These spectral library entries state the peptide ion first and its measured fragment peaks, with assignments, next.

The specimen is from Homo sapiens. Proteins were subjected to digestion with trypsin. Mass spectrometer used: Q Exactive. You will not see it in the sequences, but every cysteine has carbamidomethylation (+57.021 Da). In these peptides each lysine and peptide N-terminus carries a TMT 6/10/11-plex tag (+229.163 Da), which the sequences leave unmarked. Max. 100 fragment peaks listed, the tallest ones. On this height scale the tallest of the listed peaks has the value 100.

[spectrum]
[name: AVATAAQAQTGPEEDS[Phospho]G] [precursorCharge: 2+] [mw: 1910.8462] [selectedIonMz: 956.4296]
[643.395,100] [b5+]
[230.169,88] [whole tag]
[572.359,87] [b4+]
[714.433,83] [b6+]
[842.490,73] [b7+]
[400.274,57] [b2+]
[301.206,54] [b1+]
[471.312,53] [b3+]
[227.102,53] [internal PE]
[175.118,36]
[913.526,34] [b8+]
[731.458,33]
[371.119,32]
[260.087,30] [y3-H3PO4+]
[356.144,28] [internal PEE]
[615.222,26] [y6-H3PO4+]
[284.123,26] [internal GPE]
[554.348,23] [b4-H2O+]
[145.060,21] [y2-H3PO4+]
[155.081,21] [internal GP]
[199.107,21] [internal PE-CO]
[176.159,20]
[372.280,19] [a2+]
[924.591,19]
[814.498,18] [a7+]
[462.800,17]
[625.386,17] [b5-H2O+]
[1041.587,17] [b9+]
[615.402,15] [a5+]
[273.211,15] [a1+]
[528.333,14]
[672.245,13] [y7-H3PO4+]
[597.215,12]
[188.159,12]
[325.113,12]
[544.364,11] [a4+]
[882.572,11]
[579.202,11]
[686.438,11] [a6+]
[175.156,11]
[471.172,11] [internal PEED]
[213.086,10]
[441.789,10]
[214.082,10]
[930.551,10]
[256.128,10] [internal TGP]
[389.129,9] [y4-H3PO4+]
[173.055,9]
[1248.467,9]
[200.102,9] [internal AQ]
[259.092,9] [internal EE]
[115.086,8]
[159.076,8] [internal TG]
[413.165,8] [internal GPEE]
[241.081,8] [internal EE-H2O]
[376.274,8]
[768.490,8]
[313.195,8]
[238.118,8] [internal TGP-H2O]
[110.071,8]
[248.180,8]
[755.283,7]
[643.446,7]
[942.599,7]
[195.075,7]
[500.163,7]
[473.326,7]
[167.081,7]
[183.076,7]
[1023.576,7] [b9-H2O+]
[713.203,6] [y6+]
[1013.593,6] [a9+]
[212.102,6] [internal QT-H2O]
[1032.519,6]
[1091.329,6]
[1333.297,6]
[349.150,6]
[920.487,6]
[357.719,6]
[803.412,6]
[116.070,6]
[558.308,6]
[1854.654,6]
[385.172,5] [internal TGPE]
[1501.540,5]
[1031.524,5]
[688.366,5]
[321.155,5]
[158.092,5]
[357.173,5]
[323.135,5]
[339.166,5]
[770.224,5] [y7+]
[230.114,5] [internal QT]
[599.367,5]
[223.074,5]
[434.163,5]
[227.065,5]
[344.212,5]
[754.279,5]
Estimated confidence: 0.95
Alternatives: AVATAAQAQT[Phospho]GPEEDSG (0.05)

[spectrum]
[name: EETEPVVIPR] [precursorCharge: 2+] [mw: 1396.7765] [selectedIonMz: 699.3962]
[230.170,100] [whole tag]
[718.344,75] [b4+]
[376.275,55]
[914.465,47] [b6+]
[680.444,44] [y6+]
[272.171,36] [y2+]
[255.145,35] [y2-NH3+]
[1240.655,30]
[513.333,26]
[175.119,24] [y1+]
[136.076,24]
[1013.532,23] [b7+]
[517.245,23]
[488.253,22] [b2+]
[1239.656,21]
[296.196,21] [internal PVV]
[601.308,20]
[614.381,18]
[589.303,18] [b3+]
[815.397,18] [b5+]
[197.128,17]
[188.160,17]
[169.133,15]
[331.217,14] [a1+]
[110.071,14]
[359.213,14] [b1+]
[886.468,14] [a6+]
[115.087,13]
[910.534,13] [y8+]
[176.160,12]
[248.180,11]
[345.196,11]
[155.081,11]
[690.349,11] [a4+]
[1039.581,11] [y9+]
[140.081,9]
[158.092,8] [y1-NH3+]
[460.260,8] [a2+]
[473.329,8]
[167.081,7]
[273.213,7]
[727.466,7]
[610.313,7]
[1222.634,7]
[985.545,7]
[116.070,7]
[543.794,7]
[233.128,6]
[175.156,6]
[1045.486,6]
[257.170,6]
[1044.481,6]
[646.288,6]
[561.308,6] [a3+]
[229.166,6]
[187.071,5]
[716.854,5]
[665.828,5]
[560.361,5]
[120.080,5]
[385.254,5] [y3+]
[112.087,5] [Imm-R-NH3]
[408.203,5]
[502.275,5]
[199.071,5]
[368.228,5] [y3-NH3+]
[730.850,4]
[381.141,4]
[730.349,4]
[1168.619,4]
[307.694,4]
[716.359,4]
[183.076,4]
[463.306,4]
[241.081,4]
[213.087,4]
[445.262,4]
[239.113,4]
[1196.641,4]
[571.291,3] [b3-H2O+]
[212.102,3]
[327.093,3]
[201.087,3]
[226.118,3]
[810.502,3]
[313.243,3]
[409.281,3] [internal PVVI]
[674.320,3]
[1062.492,3]
[244.092,3]
[210.087,3]
[560.219,3]
[857.418,3]
[227.102,3]
[327.131,3]
[486.813,3]
[139.086,3]
[212.139,3]
[250.118,3]
[185.103,3]
Estimated confidence: 0.99